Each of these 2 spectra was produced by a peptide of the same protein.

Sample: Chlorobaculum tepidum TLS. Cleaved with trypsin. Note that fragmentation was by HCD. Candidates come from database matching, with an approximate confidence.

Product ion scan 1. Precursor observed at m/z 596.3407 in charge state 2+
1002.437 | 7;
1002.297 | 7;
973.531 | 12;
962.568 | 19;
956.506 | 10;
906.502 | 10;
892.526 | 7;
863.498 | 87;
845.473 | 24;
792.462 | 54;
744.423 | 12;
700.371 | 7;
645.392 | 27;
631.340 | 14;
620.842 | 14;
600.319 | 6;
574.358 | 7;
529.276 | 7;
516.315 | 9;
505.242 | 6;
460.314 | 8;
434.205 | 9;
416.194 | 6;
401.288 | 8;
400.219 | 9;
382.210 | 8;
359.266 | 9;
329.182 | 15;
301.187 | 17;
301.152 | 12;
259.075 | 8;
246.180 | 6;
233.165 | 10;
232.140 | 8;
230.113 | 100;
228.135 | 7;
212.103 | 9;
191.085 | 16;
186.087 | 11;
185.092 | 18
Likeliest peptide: TGAVAFANTIVK - 99%
Peaks accounted for: 246.180 y2, 359.266 y3, 460.314 y4, 574.358 y5, 645.392 y6, 792.462 y7, 863.498 y8, 962.568 y9, 230.113 b3, 329.182 b4, 400.219 b5, 212.103 b3-H2O, 382.210 b5-H2O, 529.276 b6-H2O, 600.319 b7-H2O, 301.187 a4, 186.087 int AN, 228.135 int GAV, 434.205 int FANT

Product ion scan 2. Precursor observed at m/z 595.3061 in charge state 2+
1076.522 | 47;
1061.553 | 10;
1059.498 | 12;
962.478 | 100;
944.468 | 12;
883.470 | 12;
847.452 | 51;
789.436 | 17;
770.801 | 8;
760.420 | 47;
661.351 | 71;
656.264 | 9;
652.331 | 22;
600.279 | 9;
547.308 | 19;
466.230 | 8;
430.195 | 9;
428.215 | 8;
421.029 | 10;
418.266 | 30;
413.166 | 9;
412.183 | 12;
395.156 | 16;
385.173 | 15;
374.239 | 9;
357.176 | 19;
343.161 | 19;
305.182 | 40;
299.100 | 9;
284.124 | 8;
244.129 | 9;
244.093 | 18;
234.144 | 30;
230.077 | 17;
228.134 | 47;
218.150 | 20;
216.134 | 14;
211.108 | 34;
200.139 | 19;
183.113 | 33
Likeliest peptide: LNDSVNELASK - 99%
Peaks accounted for: 234.144 y2, 305.182 y3, 418.266 y4, 547.308 y5, 661.351 y6, 760.420 y7, 847.452 y8, 962.478 y9, 1076.522 y10, 228.134 b2, 343.161 b3, 430.195 b4, 216.134 y2-H2O, 944.468 y9-H2O, 1059.498 y10-NH3, 211.108 b2-NH3, 412.183 b4-H2O, 413.166 b4-NH3, 200.139 a2, 230.077 int ND, 244.093 int NE, 357.176 int NEL, 428.215 int NELA

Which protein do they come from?
Proton transporting ATPase, E1-E2 family (CT1683, Q8KBU9).

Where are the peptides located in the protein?
TGAVAFANTIVK (183-194), LNDSVNELASK (433-443).

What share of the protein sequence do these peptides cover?
The peptides cover 23 of the 869 residues, i.e. 3%.